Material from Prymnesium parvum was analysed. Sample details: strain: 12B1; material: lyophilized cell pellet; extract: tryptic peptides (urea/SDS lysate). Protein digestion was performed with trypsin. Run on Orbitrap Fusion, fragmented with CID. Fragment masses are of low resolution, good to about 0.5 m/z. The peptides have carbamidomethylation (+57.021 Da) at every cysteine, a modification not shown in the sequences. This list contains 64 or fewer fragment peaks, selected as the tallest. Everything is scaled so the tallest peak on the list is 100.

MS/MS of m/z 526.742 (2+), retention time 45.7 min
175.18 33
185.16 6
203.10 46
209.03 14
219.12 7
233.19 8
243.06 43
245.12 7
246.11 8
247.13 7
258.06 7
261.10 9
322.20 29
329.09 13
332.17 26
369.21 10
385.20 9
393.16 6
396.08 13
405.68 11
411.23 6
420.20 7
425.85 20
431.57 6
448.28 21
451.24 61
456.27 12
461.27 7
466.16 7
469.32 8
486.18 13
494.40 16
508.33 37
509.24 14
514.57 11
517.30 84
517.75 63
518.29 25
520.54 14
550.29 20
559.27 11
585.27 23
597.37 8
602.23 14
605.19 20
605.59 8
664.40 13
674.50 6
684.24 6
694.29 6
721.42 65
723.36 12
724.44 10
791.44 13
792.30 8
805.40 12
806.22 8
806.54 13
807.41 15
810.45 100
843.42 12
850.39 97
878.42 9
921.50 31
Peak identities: y7+ = 850.39; p-H2O++ = 517.30; y6+ = 721.42; y3+ = 451.24; b2+ = 203.10; y1+ = 175.18; y8+ = 921.50; y2+ = 322.20; b3+ = 332.17; b6-NH3+ = 585.27; y7++ = 425.85; y4+ = 550.29; b6+ = 602.23; b5-NH3+ = 486.18; y5+ = 664.40; b8+ = 878.42; y8++ = 461.27; b2-H2O+ = 185.16
Best candidate: MAEGNVEFR (confident, 99%)
Molecular formula: C44H69N13O15S | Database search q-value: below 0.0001 | Protein: PDZ domain-containing protein (AB1Y20_003528, A0AB34J4W2) | Organism: Prymnesium parvum | Neutral mass: 1051.469 Da | Residues the ladder does not order: none